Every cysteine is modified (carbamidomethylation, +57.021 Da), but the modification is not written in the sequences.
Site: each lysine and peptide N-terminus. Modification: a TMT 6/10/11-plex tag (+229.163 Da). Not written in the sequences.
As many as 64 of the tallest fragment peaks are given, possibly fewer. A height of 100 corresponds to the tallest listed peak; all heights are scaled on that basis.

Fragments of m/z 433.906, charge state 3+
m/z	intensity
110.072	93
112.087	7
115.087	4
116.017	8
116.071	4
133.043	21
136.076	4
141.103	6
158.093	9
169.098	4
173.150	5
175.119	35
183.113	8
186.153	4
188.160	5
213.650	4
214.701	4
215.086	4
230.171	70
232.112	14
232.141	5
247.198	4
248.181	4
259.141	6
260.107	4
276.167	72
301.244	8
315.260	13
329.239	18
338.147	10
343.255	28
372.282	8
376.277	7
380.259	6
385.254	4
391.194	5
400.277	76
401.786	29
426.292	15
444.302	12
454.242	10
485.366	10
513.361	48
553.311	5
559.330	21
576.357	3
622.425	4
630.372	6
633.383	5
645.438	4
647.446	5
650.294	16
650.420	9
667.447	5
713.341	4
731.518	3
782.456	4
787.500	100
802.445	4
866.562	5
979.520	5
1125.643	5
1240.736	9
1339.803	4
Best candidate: VALHCVDTR
Certainty: 99%
Formula: C52[13C]4H95N16[15N]O16S
Explained intensity: 56%
Cleavages seen: 7 of 8
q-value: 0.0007
Source protein: Tsukushi (TSKU, Q8WUA8)
Residues: 335-343
Species: Homo sapiens
Precursor neutral mass: 1298.696 Da
Order taken from the database: C5-V6
Fragment ions:
110.072	93	imm(H)
112.087	7	imm(R-NH3)
115.087	4	unknown
116.017	8	unknown
116.071	4	unknown
133.043	21	imm(C(cam))
136.076	4	unknown
141.103	6	unknown
158.093	9	y1-NH3
169.098	4	unknown
173.150	5	unknown
175.119	35	y1
183.113	8	unknown
186.153	4	unknown
188.160	5	unknown
213.650	4	unknown
214.701	4	unknown
215.086	4	unknown
230.171	70	cleaved tag
232.112	14	int CV-CO
232.141	5	unknown
247.198	4	unknown
248.181	4	unknown
259.141	6	y2-NH3
260.107	4	int CV
276.167	72	y2
301.244	8	a1
315.260	13	unknown
329.239	18	b1
338.147	10	unknown
343.255	28	unknown
372.282	8	a2
376.277	7	unknown
380.259	6	unknown
385.254	4	unknown
391.194	5	y3
400.277	76	b2
401.786	29	unknown
426.292	15	unknown
444.302	12	unknown
454.242	10	unknown
485.366	10	a3
513.361	48	b3
553.311	5	unknown
559.330	21	unknown
576.357	3	unknown
622.425	4	a4
630.372	6	unknown
633.383	5	unknown
645.438	4	unknown
647.446	5	unknown
650.294	16	y5
650.420	9	b4
667.447	5	unknown
713.341	4	unknown
731.518	3	unknown
782.456	4	unknown
787.500	100	unknown
802.445	4	unknown
866.562	5	unknown
979.520	5	unknown
1125.643	5	unknown
1240.736	9	unknown
1339.803	4	unknown

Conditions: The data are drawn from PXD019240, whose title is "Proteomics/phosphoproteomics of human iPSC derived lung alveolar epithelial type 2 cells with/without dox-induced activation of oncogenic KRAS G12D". Organism of origin: Homo sapiens. Recorded for this sample: strain: iPSC line with NKX2-1 GFP and SFTPC tdTomato reporters; material: iPSC-derived alveolar epithelial type 2 cells; genotype: doxycycline-inducible KRAS G12D in AAVS1; extract: whole proteome; tmt mix: doxycycline vs vehicle. The protease used was trypsin. MS instrument: Q Exactive HF-X. Fragment m/z values are singly charged equivalents where a charge could be assigned, and as recorded otherwise.